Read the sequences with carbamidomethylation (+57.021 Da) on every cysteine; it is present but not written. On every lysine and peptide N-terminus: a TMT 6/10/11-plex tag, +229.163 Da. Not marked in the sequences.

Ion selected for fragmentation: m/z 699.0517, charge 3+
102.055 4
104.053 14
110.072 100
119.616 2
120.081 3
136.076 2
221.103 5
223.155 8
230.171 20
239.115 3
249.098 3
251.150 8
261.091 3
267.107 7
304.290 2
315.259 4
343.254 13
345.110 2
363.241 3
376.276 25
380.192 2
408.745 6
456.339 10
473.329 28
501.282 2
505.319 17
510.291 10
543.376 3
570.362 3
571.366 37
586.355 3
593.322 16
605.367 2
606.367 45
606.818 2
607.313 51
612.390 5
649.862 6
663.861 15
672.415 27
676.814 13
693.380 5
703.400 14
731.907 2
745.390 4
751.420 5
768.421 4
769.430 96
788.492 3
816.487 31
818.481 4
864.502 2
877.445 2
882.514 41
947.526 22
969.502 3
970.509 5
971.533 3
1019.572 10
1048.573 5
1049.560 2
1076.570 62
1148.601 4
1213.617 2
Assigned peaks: 376.276 is y1 | 505.319 is y2 | 606.367 is y3 | 769.430 is y4 | 882.514 is y5 | 1019.572 is y6 | 510.291 is y6²⁺ | 343.254 is b1 | 456.339 is b2 | 543.376 is b3 | 703.400 is b4 | 816.487 is b5 | 947.526 is b6 | 1076.570 is b7 | 1213.617 is b8 | 607.313 is b8²⁺ | 663.861 is b9²⁺ | 745.390 is b10²⁺ | 751.420 is y4-H2O | 864.502 is y5-H2O | 501.282 is y6-H2O²⁺ | 315.259 is a1 | 788.492 is a5 | 1048.573 is a7 | 693.380 is precursor-NH3³⁺ | 223.155 is int. HL-CO | 239.115 is int. EH-CO | 249.098 is int. EH-H2O | 251.150 is int. HL | 261.091 is int. ME | 267.107 is int. EH | 380.192 is int. EHL | 102.055 is imm(E) | 104.053 is imm(M) | 110.072 is imm(H) | 136.076 is imm(Y) | 230.171 is whole tag
ID: ILSCLMEHLYTEK
Conf.: near certain, 99%
PTMs: only the fixed ones
Elemental formula: C88[13C]8H157N19[15N]2O26S2
Precursor error: +3.5 ppm
Matched intensity: 78%
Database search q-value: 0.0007
Source protein: Golgi apparatus protein 1 (Glg1, Q62638)
Position in protein: 517-529
Taxon: Rattus norvegicus
Termini: one end was not made by the enzyme
Order taken from the database: none

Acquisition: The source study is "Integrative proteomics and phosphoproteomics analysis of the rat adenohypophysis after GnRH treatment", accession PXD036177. Sampled organism(s): Rattus norvegicus. The sample: material: adenohypophysis; multiplexed conditions: negative control and GnRH (gonadorelin) treated. The digesting enzyme was trypsin. Precursors were fragmented using HCD; instrument: Q Exactive HF.